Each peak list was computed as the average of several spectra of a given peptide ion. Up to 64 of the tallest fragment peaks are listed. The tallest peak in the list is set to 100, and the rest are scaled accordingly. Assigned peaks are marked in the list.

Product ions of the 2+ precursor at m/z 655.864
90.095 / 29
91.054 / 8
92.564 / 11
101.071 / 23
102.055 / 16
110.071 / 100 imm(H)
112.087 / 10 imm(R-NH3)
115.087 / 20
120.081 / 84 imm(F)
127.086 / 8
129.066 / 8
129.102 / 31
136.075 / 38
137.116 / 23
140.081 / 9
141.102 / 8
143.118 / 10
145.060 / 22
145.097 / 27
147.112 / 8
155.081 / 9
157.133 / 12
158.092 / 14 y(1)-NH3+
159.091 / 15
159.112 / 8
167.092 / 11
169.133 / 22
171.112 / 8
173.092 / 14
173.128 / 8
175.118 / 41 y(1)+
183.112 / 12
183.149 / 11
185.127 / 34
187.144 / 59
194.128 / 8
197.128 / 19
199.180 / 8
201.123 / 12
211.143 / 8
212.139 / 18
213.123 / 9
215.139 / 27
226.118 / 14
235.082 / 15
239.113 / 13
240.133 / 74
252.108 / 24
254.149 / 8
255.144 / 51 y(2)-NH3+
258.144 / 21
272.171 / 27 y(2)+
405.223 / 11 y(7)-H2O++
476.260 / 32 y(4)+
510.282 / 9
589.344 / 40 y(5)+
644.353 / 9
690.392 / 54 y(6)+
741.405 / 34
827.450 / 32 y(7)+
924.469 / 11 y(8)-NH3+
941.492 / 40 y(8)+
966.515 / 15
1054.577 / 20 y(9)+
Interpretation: [Acetyl]-TILNHTLGFPR (high, 99%)
PTMs: acetylation on the N-terminus
Explained intensity: 40%
Bond coverage: 8 of 10
Protein's organism: Escherichia coli
Residues whose order the peaks leave open: T1-I2, G8-F9

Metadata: Source organism: Escherichia coli. Precursor fragmentation: HCD.